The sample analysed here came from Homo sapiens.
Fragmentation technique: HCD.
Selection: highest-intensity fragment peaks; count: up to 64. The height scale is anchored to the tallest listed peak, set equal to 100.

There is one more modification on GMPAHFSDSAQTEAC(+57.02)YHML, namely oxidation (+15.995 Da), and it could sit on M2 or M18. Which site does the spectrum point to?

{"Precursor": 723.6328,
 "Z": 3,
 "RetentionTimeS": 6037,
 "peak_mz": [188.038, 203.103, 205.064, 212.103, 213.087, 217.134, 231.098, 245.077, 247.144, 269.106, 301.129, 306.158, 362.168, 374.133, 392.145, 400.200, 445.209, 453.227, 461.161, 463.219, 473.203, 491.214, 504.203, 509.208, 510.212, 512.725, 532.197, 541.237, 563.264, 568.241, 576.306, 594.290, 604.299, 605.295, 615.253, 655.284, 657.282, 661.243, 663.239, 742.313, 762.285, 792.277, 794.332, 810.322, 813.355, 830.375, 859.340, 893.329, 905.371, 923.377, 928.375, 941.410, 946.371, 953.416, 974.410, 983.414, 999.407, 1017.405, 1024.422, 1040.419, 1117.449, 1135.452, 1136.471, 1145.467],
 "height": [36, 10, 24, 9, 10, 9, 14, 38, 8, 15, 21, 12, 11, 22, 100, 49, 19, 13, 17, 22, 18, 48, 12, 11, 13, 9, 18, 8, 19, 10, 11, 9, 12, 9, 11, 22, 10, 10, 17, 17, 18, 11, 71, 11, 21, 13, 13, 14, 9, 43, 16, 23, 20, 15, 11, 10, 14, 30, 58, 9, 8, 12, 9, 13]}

The observation of y3 at 400.200, y6 at 794.332 and y8 at 1024.422 is consistent with M2 and inconsistent with M18. It is on M2, making the peptide GM(+15.99)PAHFSDSAQTEAC(+57.02)YHML.

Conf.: very high, 99%
Peak labels: 205.064 [b2], 306.158 [int(PAH)], 400.200 [y3], 453.227 [int(PAHF)], 461.161 [int(C(+57.02)YH)], 509.208 [b10^2], 510.212 [b5], 532.197 [int(AC(+57.02)YH)], 563.264 [y4], 615.253 [b12-17^2], 655.284 [int(PAHFSD)], 657.282 [b6], 794.332 [y6], 859.340 [b8], 905.371 [y7-18], 923.377 [y7], 946.371 [b9], 953.416 [b10-64], 974.410 [y17-17^2], 999.407 [b10-18], 1017.405 [b10], 1024.422 [y8], 1135.452 [y9-17], 1145.467 [b11]